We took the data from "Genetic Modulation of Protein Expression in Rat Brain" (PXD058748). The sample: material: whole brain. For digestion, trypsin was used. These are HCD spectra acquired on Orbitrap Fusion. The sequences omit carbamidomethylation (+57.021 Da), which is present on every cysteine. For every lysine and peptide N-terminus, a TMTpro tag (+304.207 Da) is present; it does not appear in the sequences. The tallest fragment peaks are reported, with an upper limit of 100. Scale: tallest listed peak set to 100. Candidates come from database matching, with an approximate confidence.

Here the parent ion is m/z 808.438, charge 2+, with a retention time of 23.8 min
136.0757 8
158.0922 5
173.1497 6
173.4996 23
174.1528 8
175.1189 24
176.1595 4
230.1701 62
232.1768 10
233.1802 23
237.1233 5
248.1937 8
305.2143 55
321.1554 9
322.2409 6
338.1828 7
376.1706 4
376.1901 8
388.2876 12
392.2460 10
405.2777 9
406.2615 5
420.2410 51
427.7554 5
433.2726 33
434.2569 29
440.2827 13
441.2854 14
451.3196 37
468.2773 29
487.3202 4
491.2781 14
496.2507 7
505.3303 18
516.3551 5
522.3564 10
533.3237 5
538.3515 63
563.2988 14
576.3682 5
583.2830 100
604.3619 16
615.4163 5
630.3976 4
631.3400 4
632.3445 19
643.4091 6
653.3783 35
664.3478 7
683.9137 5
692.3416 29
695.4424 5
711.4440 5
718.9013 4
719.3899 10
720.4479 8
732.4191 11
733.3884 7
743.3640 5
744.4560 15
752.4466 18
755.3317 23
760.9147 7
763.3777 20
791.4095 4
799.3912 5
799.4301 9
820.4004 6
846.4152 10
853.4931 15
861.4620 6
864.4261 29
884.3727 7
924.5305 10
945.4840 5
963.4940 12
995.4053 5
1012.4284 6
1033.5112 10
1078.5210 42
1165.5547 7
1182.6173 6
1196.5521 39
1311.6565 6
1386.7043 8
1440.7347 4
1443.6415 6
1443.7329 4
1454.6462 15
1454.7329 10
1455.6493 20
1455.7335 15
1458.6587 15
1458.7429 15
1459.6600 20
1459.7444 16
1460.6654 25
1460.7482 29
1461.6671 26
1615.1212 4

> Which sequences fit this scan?
EEEATVDSK [0.99]

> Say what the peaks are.
305.2143: tag ion
406.2615: a(1)
434.2569: b(1)
451.3196: y(1)
538.3515: y(2)
563.2988: b(2)
653.3783: y(3)
664.3478: a(3)
692.3416: b(3)
752.4466: y(4)
763.3777: b(4)
799.4301: precursor-H2O²⁺
846.4152: b(5)-H2O
853.4931: y(5)
864.4261: b(5)
924.5305: y(6)
945.4840: b(6)-H2O
963.4940: b(6)
1078.5210: b(7)
1165.5547: b(8)
1182.6173: y(8)